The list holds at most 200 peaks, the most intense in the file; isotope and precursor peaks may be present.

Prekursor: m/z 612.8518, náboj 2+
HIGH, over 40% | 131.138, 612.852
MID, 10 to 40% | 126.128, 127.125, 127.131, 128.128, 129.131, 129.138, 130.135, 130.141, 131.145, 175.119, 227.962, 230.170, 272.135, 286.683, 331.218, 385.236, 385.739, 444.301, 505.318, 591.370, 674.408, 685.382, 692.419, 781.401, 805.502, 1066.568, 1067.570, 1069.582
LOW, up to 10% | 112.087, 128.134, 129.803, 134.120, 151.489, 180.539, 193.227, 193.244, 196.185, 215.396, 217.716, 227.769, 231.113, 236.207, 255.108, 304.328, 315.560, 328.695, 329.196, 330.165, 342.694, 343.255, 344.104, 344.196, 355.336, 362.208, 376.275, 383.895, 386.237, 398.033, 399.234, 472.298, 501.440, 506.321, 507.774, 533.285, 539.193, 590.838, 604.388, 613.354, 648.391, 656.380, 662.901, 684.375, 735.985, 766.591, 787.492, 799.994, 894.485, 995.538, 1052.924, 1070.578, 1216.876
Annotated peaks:
mz,ion
175.119,y_1+ +R
533.285,y_4+ +LMN
781.401,y_6+ +FT
894.485,y_7+ +I
331.218,b_1+ +(tmt)-T
444.301,b_2+ +I
591.370,b_3+ +F
692.419,b_4+ +T
805.502,b_5+ +L
272.135,y_2-NH3+
674.408,b_4-H2O+
787.492,b_5-H2O+
612.852,p++
344.196,int IFT-H2O
362.208,int IFT
112.087,imm(R-NH3)
230.170,tag ion
126.128,reporter
127.125,reporter
127.131,reporter
128.128,reporter
128.134,reporter
129.131,reporter
129.138,reporter
130.135,reporter
130.141,reporter
131.138,reporter
131.145,reporter
613.354,p++ isotope
Putative peptide: (tmt)-TIFTLMNR - secure, 98%
Modified residues: a TMT 6/10/11-plex tag on the N-terminus | Monoisotopic mass: 1223.6899 Da | Error: -0.7 ppm | Share of listed intensity explained: 61% | Cleavages seen: 6 of 7 | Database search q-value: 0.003 | From protein: LD23647p (Dmel\CG5787, Q9VK59) | Residues: 844-851 | Species: Drosophila melanogaster | Neutral mass: 1223.689 Da

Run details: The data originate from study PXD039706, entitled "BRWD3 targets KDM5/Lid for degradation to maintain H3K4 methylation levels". Origin (species): Drosophila melanogaster. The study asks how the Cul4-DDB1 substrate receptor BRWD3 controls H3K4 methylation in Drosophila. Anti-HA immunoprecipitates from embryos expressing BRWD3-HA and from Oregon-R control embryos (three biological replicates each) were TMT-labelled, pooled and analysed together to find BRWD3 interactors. Sample details: material: embryos; time: 18-24 h after egg laying; extract: anti-HA immunoprecipitation; mixed conditions: BRWD3-HA IP and Oregon-R control IP, 3 replicates each. Protein cleavage by trypsin. Acquisition: HCD on Orbitrap Fusion.